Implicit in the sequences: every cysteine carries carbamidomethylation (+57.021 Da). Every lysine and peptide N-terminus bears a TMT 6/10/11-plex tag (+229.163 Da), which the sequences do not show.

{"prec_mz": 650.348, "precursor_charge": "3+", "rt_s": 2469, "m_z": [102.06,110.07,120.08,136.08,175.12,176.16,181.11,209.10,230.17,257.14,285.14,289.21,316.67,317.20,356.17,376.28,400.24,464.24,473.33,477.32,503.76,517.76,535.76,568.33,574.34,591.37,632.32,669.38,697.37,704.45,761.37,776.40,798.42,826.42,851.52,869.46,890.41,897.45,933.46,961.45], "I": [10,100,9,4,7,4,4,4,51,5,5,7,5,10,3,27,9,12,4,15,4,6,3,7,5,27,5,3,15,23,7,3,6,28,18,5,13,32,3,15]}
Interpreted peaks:
y1: 376.28
y2: 477.32
y3: 591.37
y4: 704.45
y5: 851.52
b1: 317.20
b2: 464.24
b4: 632.32
b5: 761.37
b6: 890.41
b7: 961.45
y3-NH3: 574.34
b2-CH4SO: 400.24
b4-CH4SO: 568.33
b5-CH4SO: 697.37
b6-CH4SO: 826.42
b7-CH4SO: 897.45
a1: 289.21
a7: 933.46
AH-CO internal: 181.11
AH internal: 209.10
HF-CO internal: 257.14
HF internal: 285.14
AHF internal: 356.17
immonium E: 102.06
immonium H: 110.07
immonium F: 120.08
tag ion: 230.17
Peptide candidates:
- SM(ox)PAEEAHFINTK (prob. 0.99)
Modified residues: oxidation on M2; Elemental formula: C80[13C]8H139N19[15N]2O26S; Share of listed intensity explained: 90%; Source protein: Obscurin (Obscn, A2AAJ9); Location: 7672-7684; Protein's organism: Mus musculus

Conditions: Sample origin: Mus musculus. Conditions of this sample: material: skeletal muscle. Protease: trypsin. Instrument used: Q Exactive HF.